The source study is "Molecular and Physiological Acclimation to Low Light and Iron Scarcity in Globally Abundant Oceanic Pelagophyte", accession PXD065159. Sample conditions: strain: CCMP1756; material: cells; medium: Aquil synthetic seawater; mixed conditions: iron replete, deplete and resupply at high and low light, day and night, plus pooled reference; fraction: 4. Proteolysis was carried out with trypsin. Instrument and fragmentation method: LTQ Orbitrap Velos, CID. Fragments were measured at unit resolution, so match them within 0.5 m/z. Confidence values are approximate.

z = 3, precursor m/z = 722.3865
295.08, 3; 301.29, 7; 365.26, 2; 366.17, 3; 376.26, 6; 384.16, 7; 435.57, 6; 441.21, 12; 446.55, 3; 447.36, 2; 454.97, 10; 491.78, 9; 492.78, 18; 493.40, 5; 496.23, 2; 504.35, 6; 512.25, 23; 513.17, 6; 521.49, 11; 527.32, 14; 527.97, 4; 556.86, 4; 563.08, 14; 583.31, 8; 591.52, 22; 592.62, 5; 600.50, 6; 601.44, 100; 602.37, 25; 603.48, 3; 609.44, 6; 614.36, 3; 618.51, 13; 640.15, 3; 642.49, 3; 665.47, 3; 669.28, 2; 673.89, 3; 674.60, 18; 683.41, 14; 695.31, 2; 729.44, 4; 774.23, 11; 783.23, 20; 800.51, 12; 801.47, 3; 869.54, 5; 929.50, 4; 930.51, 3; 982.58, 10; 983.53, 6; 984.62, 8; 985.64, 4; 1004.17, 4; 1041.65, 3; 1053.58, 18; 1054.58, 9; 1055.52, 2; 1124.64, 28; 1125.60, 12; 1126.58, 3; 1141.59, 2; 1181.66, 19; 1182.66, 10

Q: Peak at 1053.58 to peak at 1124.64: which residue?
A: A residue mass of 71.04, that of alanine (A), matches the observed gap of 71.06.

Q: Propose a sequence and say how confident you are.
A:
#1 [TMT6plex]-NTM[Oxidation]NYLAAGPSAQPGAK[TMT6plex], 99%

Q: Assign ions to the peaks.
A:
y4^2+ 301.29
y5^2+ 365.26
y1 376.26
b6^2+ 491.78
y8^2+ 492.78
y3 504.35
y9^2+ 521.49
b7^2+ 527.32
y10^2+ 556.86
b8^2+ 563.08
b9^2+ 591.52
y4 601.44
y4 M+1 602.37
b11-18^2+ 674.60
b11^2+ 683.41
y5 729.44
b13^2+ 783.23
y6 800.51
y6 M+1 801.47
b6 982.58
b6 M+1 983.53
y8 984.62
y8 M+1 985.64
y9 1041.65
b7 1053.58
b7 M+1 1054.58
b8 1124.64
b8 M+1 1125.60
b9 1181.66
b9 M+1 1182.66

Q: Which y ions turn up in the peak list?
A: y1, y3, y4, y5, y6, y8, y9 and y10.